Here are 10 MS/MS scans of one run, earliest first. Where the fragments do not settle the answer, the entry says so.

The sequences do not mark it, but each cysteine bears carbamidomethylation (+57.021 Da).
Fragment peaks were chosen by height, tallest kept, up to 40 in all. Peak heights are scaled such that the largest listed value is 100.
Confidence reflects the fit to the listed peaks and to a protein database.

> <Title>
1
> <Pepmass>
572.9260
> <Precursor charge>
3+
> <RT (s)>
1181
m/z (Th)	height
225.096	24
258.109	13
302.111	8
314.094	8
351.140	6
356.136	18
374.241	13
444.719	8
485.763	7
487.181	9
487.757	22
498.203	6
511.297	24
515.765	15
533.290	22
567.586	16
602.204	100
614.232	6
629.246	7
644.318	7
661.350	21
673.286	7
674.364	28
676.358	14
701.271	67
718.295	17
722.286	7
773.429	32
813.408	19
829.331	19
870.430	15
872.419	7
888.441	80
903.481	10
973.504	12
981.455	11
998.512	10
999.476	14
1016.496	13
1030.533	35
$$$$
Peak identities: b2 225.096; b6²⁺ 351.140; b3 356.136; y9²⁺ 444.719; b4 487.181; y5 533.290; b5 602.204; y6-NH3 644.318; y6 661.350; b6 701.271; y8-H2O 813.408; b7 829.331; y9-H2O 870.430; y9 888.441; y10-NH3 999.476; y10 1016.496
Suggested sequence: SHMMDVQGST[Dehydrated]QDSAIK
Confidence: 0.55
Next best: SHMMDVQGS[Dehydrated]TQDSAIK, 0.35

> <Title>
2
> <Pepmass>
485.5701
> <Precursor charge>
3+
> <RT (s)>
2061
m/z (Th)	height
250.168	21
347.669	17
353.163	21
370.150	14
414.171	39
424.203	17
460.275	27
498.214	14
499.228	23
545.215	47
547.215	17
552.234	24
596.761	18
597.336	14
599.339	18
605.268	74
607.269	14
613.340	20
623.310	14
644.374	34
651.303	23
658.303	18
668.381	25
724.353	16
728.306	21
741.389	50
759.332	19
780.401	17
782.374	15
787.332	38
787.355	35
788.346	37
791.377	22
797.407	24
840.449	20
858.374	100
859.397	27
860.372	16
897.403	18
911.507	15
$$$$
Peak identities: y4 460.275; b4 545.215; b10-NH3²⁺ 596.761; y5 597.336; b10²⁺ 605.268; b5 658.303; y6 668.381; y7-NH3 780.401; b6 787.355; y7 797.407; b7 858.374
Suggested sequence: WQT[Dehydrated]M[Oxidation]IEAHVDVK
Confidence: 0.70
Next best: W[Oxidation]QT[Dehydrated]MIEAHVDVK, 0.10

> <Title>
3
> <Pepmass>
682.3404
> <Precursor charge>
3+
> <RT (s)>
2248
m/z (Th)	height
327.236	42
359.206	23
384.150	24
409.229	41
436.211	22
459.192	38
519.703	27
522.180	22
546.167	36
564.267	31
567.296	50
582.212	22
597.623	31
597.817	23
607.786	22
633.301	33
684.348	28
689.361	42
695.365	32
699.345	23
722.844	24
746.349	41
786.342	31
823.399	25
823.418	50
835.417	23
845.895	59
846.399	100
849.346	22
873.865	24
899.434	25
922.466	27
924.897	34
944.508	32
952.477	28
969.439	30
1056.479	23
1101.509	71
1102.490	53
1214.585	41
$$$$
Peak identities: y3 409.229; y5 567.296; y12²⁺ 746.349; y7 823.418; y14²⁺ 845.895; y14²⁺ 13C 846.399; b9 944.508; y8-NH3 969.439; y9 1101.509; y10 1214.585
Suggested sequence: AALVAQNYIN[Deamidated]YQQGTPHR
Confidence: 0.85
Next best: nothing close
Explained intensity: 37%; Cleavages seen: 7 of 17

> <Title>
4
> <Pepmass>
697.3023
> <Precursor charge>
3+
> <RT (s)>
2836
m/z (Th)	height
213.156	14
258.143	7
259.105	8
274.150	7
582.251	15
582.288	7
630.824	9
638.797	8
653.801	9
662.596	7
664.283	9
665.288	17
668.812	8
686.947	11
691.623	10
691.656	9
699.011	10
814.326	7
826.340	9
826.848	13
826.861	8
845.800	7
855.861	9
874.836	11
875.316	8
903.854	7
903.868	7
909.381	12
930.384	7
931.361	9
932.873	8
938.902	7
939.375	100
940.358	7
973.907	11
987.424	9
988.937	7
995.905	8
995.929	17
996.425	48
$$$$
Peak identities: b2 213.156; y2-H2O 258.143; y16³⁺ 664.283; y5-H2O 665.288; precursor-NH3³⁺ 691.623; y6 814.326; y13-NH3²⁺ 845.800; y14²⁺ 903.868; y15-H2O²⁺ 930.384; y15²⁺ 939.375; y16-NH3²⁺ 987.424; y16²⁺ 995.929
Suggested sequence: VLAVNQENEQLMEDYEK + a calcium ion in place of two protons (+37.947 Da) (site open)
Confidence: 0.40
Next best: nothing close

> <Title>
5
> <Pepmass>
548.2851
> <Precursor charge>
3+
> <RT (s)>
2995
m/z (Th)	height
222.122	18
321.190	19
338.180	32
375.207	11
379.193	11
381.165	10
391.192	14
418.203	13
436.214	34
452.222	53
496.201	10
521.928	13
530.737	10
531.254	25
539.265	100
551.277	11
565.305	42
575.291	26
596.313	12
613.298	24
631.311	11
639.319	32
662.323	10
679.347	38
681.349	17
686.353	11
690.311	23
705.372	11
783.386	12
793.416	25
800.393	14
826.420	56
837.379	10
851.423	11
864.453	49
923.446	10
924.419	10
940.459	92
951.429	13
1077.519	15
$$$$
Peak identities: nothing assigned
Suggested sequence: unknown

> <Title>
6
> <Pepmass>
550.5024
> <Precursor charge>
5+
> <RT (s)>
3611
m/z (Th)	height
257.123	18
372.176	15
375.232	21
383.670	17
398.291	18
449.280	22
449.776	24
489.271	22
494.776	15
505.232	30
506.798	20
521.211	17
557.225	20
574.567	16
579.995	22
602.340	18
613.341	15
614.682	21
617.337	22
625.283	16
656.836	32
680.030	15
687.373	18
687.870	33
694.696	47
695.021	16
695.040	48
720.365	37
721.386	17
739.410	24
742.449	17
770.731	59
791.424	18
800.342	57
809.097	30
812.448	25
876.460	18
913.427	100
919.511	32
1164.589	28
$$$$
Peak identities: y3 375.232; y8²⁺ 449.280; y9²⁺ 506.798; y16³⁺ 613.341; y12²⁺ 687.373; y18³⁺ 694.696; y20³⁺ 770.731; b14-H2O²⁺ 791.424; y14²⁺ 812.448; y16²⁺ 919.511
Suggested sequence: ILVLDLDETLIHSHHDGVLRPTVR
Confidence: 0.75
Next best: nothing close

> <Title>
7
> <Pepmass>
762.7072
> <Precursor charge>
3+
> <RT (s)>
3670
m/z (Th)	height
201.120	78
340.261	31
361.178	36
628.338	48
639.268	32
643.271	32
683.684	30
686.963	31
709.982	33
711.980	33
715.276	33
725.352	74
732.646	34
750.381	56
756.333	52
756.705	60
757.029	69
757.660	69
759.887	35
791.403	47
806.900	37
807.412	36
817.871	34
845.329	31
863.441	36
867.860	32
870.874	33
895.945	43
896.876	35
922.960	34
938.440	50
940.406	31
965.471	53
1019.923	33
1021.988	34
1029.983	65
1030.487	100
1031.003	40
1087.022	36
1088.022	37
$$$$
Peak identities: y12²⁺ 750.381; precursor-H2O³⁺ 756.705; precursor-NH3³⁺ 757.029; y13²⁺ 807.412; y16²⁺ 965.471; y17²⁺ 1029.983; y17²⁺ 13C 1030.487; y18²⁺ 1087.022
Suggested sequence: INESTQNWHQLEN[Deamidated]IGNFIK
Confidence: 0.15
Next best: INESTQNWHQLENIGN[Deamidated]FIK, 0.15; INESTQNWHQ[Deamidated]LENIGNFIK, 0.05; INESTQN[Deamidated]WHQLENIGNFIK, 0.05

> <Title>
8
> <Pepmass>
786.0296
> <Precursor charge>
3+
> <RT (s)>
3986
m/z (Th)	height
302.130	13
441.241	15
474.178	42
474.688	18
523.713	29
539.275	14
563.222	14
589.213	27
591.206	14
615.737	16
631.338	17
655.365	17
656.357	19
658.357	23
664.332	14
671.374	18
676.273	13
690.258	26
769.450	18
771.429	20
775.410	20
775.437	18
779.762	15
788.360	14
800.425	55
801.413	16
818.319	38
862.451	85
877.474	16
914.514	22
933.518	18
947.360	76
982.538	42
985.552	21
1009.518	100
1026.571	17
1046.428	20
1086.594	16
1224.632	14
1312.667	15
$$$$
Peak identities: b5 589.213; b6 690.258; b7 818.319; y8 862.451; b8 947.360; y9 1009.518; b9 1046.428
Suggested sequence: M[Oxidation]QE[Dehydrated]AMTQEVSDVFSDTTTPIK
Confidence: 0.15
Next best: MQE[Dehydrated]AM[Oxidation]TQEVSDVFSDTTTPIK, 0.10; MQEAM[Oxidation]T[Dehydrated]QEVSDVFSDTTTPIK, 0.05

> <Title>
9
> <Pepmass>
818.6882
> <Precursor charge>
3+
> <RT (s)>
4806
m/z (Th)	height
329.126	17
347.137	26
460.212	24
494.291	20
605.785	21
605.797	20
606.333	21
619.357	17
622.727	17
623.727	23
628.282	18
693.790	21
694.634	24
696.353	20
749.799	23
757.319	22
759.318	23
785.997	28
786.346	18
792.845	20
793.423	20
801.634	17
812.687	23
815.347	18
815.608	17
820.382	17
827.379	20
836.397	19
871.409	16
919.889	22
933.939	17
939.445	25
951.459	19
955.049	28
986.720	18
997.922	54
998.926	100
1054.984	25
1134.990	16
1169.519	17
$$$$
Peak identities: b3-H2O 329.126; b3 347.137; b4 460.212; y4 494.291; y11²⁺ 605.797; precursor-H2O³⁺ 812.687; y17²⁺ 919.889; y8 939.445; y19²⁺ 997.922
Suggested sequence: VSCLGVTDDGMAVATGSWDSFLK with a calcium ion in place of two protons (+37.947 Da); the site is not settled
Confidence: 0.40
Next best: nothing close

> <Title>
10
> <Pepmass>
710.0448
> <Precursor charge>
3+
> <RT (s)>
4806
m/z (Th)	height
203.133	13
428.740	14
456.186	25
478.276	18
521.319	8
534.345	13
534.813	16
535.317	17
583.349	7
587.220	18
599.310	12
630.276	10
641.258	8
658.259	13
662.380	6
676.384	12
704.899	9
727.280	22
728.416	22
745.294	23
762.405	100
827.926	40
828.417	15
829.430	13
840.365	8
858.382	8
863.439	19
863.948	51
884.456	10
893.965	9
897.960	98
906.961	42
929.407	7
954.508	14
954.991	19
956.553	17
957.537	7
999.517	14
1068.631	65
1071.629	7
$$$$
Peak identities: b8²⁺ 428.740; internal PWGD 456.186; b9²⁺ 478.276; b5 534.345; b10²⁺ 534.813; b10²⁺ 13C 535.317; b11²⁺ 583.349; internal PWGDMA 658.259; b12²⁺ 676.384; b13²⁺ 704.899; b7 728.416; b14²⁺ 762.405; b15²⁺ 827.926; b16²⁺ 863.439; b17-H2O²⁺ 897.960; b17²⁺ 906.961; b18-H2O²⁺ 954.508; b18-NH3²⁺ 954.991; y19-NH3²⁺ 999.517; b10 1068.631
Suggested sequence: IGLIHGHQVIPWGDMASLAL
Confidence: 0.99
Next best: nothing close
Explained intensity: 68%; Cleavages seen: 12 of 19

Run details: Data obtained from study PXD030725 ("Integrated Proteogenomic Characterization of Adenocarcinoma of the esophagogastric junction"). Sample organism: Homo sapiens. The protein sample was treated with trypsin for digestion. Instrument of acquisition: autoflex.